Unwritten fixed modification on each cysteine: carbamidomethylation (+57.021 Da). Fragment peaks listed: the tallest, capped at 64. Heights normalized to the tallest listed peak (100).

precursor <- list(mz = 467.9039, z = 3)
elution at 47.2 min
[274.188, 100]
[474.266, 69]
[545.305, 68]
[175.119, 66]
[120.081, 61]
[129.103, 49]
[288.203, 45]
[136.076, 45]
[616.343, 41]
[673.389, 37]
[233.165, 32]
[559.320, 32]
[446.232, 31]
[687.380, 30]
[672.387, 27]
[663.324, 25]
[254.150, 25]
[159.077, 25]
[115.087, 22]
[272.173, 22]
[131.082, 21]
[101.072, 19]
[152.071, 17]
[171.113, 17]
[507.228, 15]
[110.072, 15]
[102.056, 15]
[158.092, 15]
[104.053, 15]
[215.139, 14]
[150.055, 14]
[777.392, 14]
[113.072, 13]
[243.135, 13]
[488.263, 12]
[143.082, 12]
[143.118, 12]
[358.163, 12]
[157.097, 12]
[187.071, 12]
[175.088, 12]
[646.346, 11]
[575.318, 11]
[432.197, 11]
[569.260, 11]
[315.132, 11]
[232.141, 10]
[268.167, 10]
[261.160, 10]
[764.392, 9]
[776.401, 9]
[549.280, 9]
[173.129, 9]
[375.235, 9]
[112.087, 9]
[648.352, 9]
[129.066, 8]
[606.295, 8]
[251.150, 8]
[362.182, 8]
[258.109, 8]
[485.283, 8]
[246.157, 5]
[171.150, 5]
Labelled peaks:
Imm-Q: 101.072
Imm-E: 102.056
Imm-R-NH3: 112.087
a2: 131.082
y1-NH3: 158.092
b2: 159.077
y1: 175.119
b3-H2O: 254.150
internal AGE: 258.109
y2: 288.203
internal DAQ: 315.132
internal LED: 358.163
y4: 474.266
y5: 545.305
b6-H2O: 569.260
y6: 616.343
y7: 687.380
ID: GTLEDAQAAAGEIR, 99%
Modified residues: none | Precursor error: +0.2 ppm | Matched intensity: 36% | Bond coverage: 7 of 13 | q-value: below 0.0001 | Organism: Paracoccus denitrificans

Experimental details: The sample was prepared from Paracoccus denitrificans PD1222. Conditions of this sample: strain: PD1222; material: cells; time: mid-exponential phase; extract: SDS lysate, tryptic peptides (SP3). Proteolysis was carried out with trypsin. Recorded on Q Exactive.